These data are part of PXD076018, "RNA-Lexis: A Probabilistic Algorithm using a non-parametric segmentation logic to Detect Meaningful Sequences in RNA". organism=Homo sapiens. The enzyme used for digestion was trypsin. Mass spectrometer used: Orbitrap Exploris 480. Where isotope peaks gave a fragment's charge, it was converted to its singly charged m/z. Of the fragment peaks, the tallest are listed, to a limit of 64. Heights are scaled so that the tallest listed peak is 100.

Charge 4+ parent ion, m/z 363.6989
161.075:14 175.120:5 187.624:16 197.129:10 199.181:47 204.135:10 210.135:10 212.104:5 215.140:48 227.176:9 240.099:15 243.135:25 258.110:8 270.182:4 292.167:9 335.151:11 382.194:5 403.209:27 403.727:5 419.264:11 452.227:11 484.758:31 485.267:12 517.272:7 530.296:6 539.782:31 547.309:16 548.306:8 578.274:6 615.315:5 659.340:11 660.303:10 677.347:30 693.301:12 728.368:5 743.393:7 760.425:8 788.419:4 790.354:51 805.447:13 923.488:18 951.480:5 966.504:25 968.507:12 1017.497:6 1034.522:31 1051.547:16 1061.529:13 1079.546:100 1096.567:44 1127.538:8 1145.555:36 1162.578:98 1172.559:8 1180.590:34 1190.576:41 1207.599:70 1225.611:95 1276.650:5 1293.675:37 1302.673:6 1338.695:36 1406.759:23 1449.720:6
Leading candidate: LLEQYKEESKK(cam) - low or LLEQYKEESK(cam)K - very low
The peaks do not settle the modification site.
Precursor neutral mass: 1450.766 Da
Assignments (top candidate):
161.075 14 none
175.120 5 none
187.624 16 none
197.129 10 none
199.181 47 a2
204.135 10 y1
210.135 10 y3(2+)
212.104 5 none
215.140 48 internal LE-CO
227.176 9 b2
240.099 15 internal EQ-H2O
243.135 25 internal LE
258.110 8 internal EQ
270.182 4 none
292.167 9 internal YK
335.151 11 none
382.194 5 none
403.209 27 none
403.727 5 none
419.264 11 y3
452.227 11 none
484.758 31 y7(2+)
485.267 12 none
517.272 7 none
530.296 6 y4-H2O
539.782 31 y8-H2O(2+)
547.309 16 none
548.306 8 y4
578.274 6 none
615.315 5 none
659.340 11 y5-H2O
660.303 10 none
677.347 30 y5
693.301 12 none
728.368 5 none
743.393 7 none
760.425 8 none
788.419 4 y6-NH3
790.354 51 none
805.447 13 y6
923.488 18 none
951.480 5 y7-NH3
966.504 25 none
968.507 12 y7
1017.497 6 none
1034.522 31 none
1051.547 16 none
1061.529 13 none
1079.546 100 y8-NH3
1096.567 44 y8
1127.538 8 none
1145.555 36 none
1162.578 98 none
1172.559 8 none
1180.590 34 none
1190.576 41 none
1207.599 70 y9-H2O
1225.611 95 y9
1276.650 5 none
1293.675 37 none
1302.673 6 none
1338.695 36 y10
1406.759 23 none
1449.720 6 none